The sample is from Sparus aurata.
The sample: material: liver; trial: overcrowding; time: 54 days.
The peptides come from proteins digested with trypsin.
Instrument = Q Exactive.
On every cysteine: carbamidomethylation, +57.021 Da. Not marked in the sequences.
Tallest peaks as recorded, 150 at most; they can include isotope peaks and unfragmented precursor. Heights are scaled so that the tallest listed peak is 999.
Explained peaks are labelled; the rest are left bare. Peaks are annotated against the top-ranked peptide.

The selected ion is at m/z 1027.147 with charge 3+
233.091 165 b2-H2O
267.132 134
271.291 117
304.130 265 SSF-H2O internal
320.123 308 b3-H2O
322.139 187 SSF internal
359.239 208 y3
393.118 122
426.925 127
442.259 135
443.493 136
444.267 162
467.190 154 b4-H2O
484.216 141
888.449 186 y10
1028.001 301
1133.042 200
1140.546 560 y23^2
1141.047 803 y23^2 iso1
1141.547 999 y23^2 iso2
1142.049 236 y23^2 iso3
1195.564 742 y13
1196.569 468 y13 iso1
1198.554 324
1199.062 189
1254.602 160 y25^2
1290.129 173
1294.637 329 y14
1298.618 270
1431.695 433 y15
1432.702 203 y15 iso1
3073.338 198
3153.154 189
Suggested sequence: YSSFSIDPESTGYTLHVSGYTAGGAGDALR [0.60]
Precursor neutral mass: 3078.419 Da